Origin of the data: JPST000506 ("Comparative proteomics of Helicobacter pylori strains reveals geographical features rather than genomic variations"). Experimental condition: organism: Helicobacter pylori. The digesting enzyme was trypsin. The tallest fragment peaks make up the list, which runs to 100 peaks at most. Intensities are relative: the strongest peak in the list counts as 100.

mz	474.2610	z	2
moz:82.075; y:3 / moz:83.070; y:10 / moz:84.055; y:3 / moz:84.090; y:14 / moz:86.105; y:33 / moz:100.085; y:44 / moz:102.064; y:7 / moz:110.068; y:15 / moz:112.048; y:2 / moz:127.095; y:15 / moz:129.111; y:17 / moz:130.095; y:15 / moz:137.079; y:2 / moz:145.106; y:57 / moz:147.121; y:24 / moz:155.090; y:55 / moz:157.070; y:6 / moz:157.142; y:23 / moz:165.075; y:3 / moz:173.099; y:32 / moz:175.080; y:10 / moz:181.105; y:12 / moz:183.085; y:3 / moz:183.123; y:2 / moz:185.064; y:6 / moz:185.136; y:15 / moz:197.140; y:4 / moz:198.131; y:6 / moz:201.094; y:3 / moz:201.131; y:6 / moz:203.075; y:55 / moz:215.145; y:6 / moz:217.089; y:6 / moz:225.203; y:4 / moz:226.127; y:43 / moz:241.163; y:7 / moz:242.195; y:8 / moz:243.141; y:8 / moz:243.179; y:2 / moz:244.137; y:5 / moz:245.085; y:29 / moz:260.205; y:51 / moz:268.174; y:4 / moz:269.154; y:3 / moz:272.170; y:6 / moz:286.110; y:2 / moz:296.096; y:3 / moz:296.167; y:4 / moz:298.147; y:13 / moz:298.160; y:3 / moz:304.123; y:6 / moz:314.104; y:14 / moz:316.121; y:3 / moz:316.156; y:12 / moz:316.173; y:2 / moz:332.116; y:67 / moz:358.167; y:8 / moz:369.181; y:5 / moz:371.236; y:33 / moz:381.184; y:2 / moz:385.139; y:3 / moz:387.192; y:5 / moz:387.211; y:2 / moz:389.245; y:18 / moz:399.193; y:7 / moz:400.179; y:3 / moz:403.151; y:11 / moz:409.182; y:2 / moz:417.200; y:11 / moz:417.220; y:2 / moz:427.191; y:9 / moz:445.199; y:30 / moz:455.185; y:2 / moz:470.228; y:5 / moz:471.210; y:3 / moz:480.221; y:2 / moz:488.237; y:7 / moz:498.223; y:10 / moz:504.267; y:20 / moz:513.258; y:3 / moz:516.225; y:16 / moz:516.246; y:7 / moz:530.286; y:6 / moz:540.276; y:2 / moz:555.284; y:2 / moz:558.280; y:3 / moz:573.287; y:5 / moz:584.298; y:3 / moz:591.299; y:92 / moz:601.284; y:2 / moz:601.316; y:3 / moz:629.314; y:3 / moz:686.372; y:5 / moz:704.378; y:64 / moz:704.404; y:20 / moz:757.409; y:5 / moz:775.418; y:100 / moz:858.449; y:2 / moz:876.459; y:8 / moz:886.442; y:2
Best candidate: ATALSDELK
Match probability: 0.99
Mods: none; Formula: C40H70N10O16; Matched intensity: 26%; Bond coverage: 6 of 8; Source protein: Superoxide dismutase [Fe] (sodB, P43312); Organism: Helicobacter pylori; Measured neutral mass: 946.507 Da
Labelled peaks: y7 775.418 | y5 591.299 | y6 704.378 | y3-H2O 371.236 | y4 504.267 | y3 389.245 | y8 876.459 | y5-H2O 573.287 | y6-H2O 686.372 | y7-H2O 757.409 | y8-H2O 858.449